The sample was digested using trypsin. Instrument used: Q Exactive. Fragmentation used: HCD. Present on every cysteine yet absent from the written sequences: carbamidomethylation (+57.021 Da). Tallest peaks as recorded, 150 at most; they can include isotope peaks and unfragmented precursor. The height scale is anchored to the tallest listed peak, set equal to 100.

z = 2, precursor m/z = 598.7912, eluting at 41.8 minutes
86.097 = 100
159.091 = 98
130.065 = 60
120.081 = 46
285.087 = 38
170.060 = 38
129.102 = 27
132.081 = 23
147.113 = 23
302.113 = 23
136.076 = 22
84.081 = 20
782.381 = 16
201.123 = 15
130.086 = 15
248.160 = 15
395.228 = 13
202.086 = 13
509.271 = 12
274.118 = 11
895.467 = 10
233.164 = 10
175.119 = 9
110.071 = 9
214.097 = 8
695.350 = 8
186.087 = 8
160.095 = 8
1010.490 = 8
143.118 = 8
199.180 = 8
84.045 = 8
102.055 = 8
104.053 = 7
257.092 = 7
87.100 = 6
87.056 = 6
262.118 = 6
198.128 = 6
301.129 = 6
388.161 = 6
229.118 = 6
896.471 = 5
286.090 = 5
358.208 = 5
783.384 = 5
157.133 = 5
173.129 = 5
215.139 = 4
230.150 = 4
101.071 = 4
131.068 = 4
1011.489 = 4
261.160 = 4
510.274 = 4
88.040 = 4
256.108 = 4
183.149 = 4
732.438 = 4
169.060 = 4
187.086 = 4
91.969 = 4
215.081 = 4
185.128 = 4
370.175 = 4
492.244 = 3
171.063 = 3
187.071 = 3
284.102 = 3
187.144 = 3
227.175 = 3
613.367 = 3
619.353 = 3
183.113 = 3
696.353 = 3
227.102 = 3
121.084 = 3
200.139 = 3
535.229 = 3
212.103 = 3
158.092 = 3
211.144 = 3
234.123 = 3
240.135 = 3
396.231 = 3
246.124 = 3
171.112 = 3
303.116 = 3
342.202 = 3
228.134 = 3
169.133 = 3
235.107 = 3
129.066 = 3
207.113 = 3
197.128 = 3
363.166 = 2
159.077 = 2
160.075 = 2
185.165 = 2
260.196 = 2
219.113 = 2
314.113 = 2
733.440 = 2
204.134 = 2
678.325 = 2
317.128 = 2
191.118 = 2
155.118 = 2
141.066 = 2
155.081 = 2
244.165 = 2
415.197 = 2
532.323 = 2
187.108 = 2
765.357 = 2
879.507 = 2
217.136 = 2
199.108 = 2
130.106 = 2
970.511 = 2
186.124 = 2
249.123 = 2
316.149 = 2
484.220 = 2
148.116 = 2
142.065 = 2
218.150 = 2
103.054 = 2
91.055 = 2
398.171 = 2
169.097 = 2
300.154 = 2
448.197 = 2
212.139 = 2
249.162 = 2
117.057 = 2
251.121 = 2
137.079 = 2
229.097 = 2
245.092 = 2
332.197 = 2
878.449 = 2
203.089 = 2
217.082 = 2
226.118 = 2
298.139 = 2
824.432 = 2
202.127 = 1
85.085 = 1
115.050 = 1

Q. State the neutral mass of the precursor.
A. 1195.568 Da, from (m/z − 1.00728) × 2.

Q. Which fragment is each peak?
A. 147.113 = y(1); 248.160 = y(2); 395.228 = y(3); 509.271 = y(4); 695.350 = y(5); 782.381 = y(6); 895.467 = y(7); 1010.490 = y(8); 302.113 = b(2); 415.197 = b(3); 129.102 = y(1)-H2O; 130.086 = y(1)-NH3; 230.150 = y(2)-H2O; 492.244 = y(4)-NH3; 678.325 = y(5)-NH3; 765.357 = y(6)-NH3; 284.102 = b(2)-H2O; 484.220 = b(4)-H2O; 274.118 = a(2); 173.129 = internal LS-CO; 183.113 = internal LS-H2O; 201.123 = internal LS; 229.118 = internal DL; 234.123 = internal NF-CO; 249.123 = internal FT; 262.118 = internal NF; 298.139 = internal DLS-H2O; 301.129 = internal WN; 316.149 = internal DLS; 363.166 = internal NFT; 388.161 = internal SWN; 448.197 = internal WNF; 535.229 = internal SWNF; 84.081 = K-NH3 immonium; 86.097 = L/I immonium; 87.056 = N immonium; 88.040 = D immonium; 120.081 = F immonium; 159.091 = W immonium; 85.085 = K-NH3 immonium iso1; 87.100 = L/I immonium iso1; 121.084 = F immonium iso1; 130.106 = y(1)-H2O iso1; 148.116 = y(1) iso1; 160.095 = W immonium iso1; 202.127 = internal LS iso1; 249.162 = y(2) iso1; 303.116 = b(2) iso1; 396.231 = y(3) iso1; 510.274 = y(4) iso1; 696.353 = y(5) iso1; 783.384 = y(6) iso1; 896.471 = y(7) iso1; 1011.489 = y(8) iso1

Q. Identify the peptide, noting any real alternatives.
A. WDLSWNFTK
Probability: 0.99
Looks chimeric with: ANMFLSPLFR (2+, m/z 598.32): 175.119 = y(1); 186.087 = b(2); 317.128 = b(3); 532.323 = y(4); 619.353 = y(5); 732.438 = y(6); 879.507 = y(7)